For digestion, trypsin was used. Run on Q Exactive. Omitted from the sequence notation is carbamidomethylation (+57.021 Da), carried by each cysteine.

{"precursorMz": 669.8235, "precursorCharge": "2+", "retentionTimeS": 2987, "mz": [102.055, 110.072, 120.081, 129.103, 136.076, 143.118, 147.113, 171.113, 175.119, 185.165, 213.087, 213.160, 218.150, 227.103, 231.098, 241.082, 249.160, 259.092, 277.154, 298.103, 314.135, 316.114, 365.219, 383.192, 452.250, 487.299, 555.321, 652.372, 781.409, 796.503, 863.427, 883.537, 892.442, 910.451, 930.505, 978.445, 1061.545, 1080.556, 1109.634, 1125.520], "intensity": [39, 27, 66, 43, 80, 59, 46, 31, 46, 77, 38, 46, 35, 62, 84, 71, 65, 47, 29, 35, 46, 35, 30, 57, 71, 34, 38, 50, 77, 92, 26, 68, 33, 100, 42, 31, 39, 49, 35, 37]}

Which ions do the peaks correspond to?
102.06 = a1, 120.08 = immonium F, 129.10 = y1-H2O, 143.12 = internal-GL-CO, 147.11 = y1, 171.11 = internal-GL, 218.15 = y2, 231.10 = a2, 241.08 = b2-H2O, 259.09 = b2, 298.10 = b3-H2O, 316.11 = b3, 365.22 = y3, 452.25 = y4, 652.37 = y6, 781.41 = y7, 892.44 = y8-H2O, 910.45 = y8, 1080.56 = y10

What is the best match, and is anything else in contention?
EEGLEETVSFAK
ID confidence: 0.99
Looks chimeric with: ETPESPVIALQR [z=2] - 175.12 = y1, 487.30 = y4, 796.50 = y7, 883.54 = y8, 1109.63 = y10